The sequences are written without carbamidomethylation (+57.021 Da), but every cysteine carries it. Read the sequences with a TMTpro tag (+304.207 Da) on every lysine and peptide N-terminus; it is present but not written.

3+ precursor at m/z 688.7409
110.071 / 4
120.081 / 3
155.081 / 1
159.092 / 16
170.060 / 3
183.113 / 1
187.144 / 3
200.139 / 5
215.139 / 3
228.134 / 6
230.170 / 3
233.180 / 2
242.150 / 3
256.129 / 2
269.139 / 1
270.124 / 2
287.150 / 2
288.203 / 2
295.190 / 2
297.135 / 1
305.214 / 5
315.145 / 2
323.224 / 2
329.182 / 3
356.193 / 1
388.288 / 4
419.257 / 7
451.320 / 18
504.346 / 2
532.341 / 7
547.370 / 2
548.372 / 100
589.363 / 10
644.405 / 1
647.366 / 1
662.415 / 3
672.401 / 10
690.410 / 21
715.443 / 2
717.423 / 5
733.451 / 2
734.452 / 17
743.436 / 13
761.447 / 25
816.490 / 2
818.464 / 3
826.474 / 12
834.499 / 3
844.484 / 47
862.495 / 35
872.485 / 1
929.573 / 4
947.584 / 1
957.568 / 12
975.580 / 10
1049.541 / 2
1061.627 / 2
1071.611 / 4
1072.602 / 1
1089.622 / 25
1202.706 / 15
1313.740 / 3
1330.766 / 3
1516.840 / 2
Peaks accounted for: 451.320 is y1; 548.372 is y2; 734.452 is y3; 419.257 is b1; 532.341 is b2; 589.363 is b3; 690.410 is b4; 761.447 is b5; 862.495 is b6; 975.580 is b7; 1089.622 is b8; 1202.706 is b9; 1330.766 is b10; 1516.840 is b11; 717.423 is y3-NH3; 672.401 is b4-H2O; 743.436 is b5-H2O; 844.484 is b6-H2O; 957.568 is b7-H2O; 1071.611 is b8-H2O; 1072.602 is b8-NH3; 1313.740 is b10-NH3; 504.346 is a2; 662.415 is a4; 733.451 is a5; 834.499 is a6; 947.584 is a7; 1061.627 is a8; 187.144 is int TL-CO; 200.139 is int LN-CO; 215.139 is int TL; 228.134 is int LN; 242.150 is int IQ; 287.150 is int QW-CO; 315.145 is int QW; 329.182 is int TLN; 356.193 is int NIQ; 159.092 is imm. W; 305.214 is tag ion
Assignment: NLGTATLNIQWPK, near certain
Precursor mass error: -0.8 ppm; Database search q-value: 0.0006; From protein: Integrin subunit alpha 6 (Itga6, A0ABK0LL92); Protein's organism: Rattus norvegicus; Observed mass: 2063.201 Da

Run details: Sample: Rattus norvegicus. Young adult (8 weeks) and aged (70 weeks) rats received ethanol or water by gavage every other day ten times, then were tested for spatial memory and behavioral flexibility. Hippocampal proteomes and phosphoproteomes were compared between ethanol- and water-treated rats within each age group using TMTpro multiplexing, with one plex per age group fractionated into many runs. Sample conditions: material: hippocampus; time: aged (70 weeks old at start); tmt mix: ethanol gavage and water gavage rats; fraction: 19. Proteolysis: trypsin. MS/MS acquired on Q Exactive HF.